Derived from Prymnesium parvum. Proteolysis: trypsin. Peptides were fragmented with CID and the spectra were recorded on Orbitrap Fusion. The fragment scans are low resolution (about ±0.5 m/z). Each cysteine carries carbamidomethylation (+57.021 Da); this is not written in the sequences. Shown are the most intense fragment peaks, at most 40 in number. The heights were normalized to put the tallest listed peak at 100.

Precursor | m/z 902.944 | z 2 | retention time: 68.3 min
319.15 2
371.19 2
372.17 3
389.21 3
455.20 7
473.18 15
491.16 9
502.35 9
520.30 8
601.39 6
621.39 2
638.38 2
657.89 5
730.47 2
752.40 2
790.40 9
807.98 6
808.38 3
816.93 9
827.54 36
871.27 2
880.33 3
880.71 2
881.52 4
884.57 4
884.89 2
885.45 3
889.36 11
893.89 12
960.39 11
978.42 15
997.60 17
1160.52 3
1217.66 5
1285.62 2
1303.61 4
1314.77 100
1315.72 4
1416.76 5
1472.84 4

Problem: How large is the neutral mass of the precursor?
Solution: A neutral mass of 1803.873 Da follows from (m/z − 1.00728) × 2.

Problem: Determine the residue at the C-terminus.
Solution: K = lysine.

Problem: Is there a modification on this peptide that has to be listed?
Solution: No, nothing to report.

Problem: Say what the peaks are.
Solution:
389.21 → y3
502.35 → y4
601.39 → y5
730.47 → y6
827.54 → y7
997.60 → y9
1160.52 → y10
1217.66 → y11
1314.77 → y12
657.89 → y12^2
1472.84 → y14
816.93 → y15^2
491.16 → b5
808.38 → b8
978.42 → b10
1303.61 → b13
1416.76 → b14
371.19 → y3-H2O
881.52 → y8-NH3
807.98 → y15-H2O^2
473.18 → b5-H2O
790.40 → b8-H2O
889.36 → b9-H2O
960.39 → b10-H2O
1285.62 → b13-H2O
893.89 → precursor-H2O^2
1315.72 → y12 iso1

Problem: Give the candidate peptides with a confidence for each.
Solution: TACGTPGYVAPEVLQNK
Est. probability: 0.99
Other possibilities: -

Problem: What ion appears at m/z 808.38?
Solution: The ion b8 gives the peak at m/z 808.38; it corresponds to the first 8 residues (TACGTPGY), charge 1+.

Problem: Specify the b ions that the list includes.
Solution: b5, b8, b10, b13 and b14.